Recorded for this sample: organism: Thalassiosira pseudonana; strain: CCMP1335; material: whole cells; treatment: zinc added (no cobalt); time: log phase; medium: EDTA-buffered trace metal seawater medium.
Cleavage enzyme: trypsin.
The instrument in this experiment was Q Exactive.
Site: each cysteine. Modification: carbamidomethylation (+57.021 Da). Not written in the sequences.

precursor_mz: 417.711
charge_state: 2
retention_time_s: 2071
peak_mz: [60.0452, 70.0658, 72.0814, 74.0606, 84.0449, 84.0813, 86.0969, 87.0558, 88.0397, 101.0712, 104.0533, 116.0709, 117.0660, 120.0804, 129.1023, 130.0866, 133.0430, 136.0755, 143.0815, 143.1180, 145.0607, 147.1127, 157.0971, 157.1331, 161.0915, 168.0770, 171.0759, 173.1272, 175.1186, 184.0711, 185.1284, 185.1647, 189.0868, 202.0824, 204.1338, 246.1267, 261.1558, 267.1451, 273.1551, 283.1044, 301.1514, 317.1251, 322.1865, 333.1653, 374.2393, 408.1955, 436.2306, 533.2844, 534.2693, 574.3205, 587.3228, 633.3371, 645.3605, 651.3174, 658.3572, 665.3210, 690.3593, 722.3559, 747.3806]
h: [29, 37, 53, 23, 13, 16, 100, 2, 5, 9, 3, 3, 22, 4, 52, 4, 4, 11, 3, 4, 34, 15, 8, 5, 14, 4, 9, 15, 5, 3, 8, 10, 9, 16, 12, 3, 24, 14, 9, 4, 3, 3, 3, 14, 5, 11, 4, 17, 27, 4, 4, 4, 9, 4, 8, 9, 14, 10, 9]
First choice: SGGVCIGGK, confident
Mods: only the fixed ones
Formula: C33H59N11O12S
Theoretical neutral mass: 833.4065 Da
Intensity explained: 60%
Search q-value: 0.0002
Matched peaks: 147.11 [y_1]; 204.13 [y_2]; 261.16 [y_3]; 374.24 [y_4]; 534.27 [y_5]; 633.34 [y_6]; 690.36 [y_7]; 747.38 [y_8]; 145.06 [b_2]; 202.08 [b_3]; 301.15 [b_4]; 129.10 [y_1-H2O]; 130.09 [y_1-NH3]; 184.07 [b_3-H2O]; 60.05 [a_1]; 117.07 [a_2]; 273.16 [a_4]; 157.10 [internal GV]; 317.13 [internal GVC]; 72.08 [immonium V]; 84.08 [immonium K-NH3]; 86.10 [immonium L/I]; 133.04 [immonium C(cam)]